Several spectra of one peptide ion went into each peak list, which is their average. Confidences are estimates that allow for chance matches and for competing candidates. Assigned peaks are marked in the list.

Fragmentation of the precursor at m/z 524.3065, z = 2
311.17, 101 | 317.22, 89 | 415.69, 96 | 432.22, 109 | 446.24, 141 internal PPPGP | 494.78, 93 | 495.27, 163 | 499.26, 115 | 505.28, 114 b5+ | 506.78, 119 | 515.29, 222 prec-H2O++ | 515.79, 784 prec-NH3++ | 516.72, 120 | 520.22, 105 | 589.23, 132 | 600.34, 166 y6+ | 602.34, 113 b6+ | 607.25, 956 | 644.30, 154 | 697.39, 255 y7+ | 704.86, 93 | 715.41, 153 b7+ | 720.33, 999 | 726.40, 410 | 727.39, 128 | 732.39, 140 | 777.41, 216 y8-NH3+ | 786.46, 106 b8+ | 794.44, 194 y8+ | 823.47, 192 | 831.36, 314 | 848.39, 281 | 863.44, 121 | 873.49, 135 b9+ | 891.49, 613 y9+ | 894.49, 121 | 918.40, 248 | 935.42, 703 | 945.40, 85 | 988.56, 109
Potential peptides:
1. RPPPGPLASR (confidence 0.99)
Calculated mass: 1046.5985 Da
Backbone bonds with an ion: 9 of 9

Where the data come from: Sample from Zea mays. Precursor fragmentation: CID.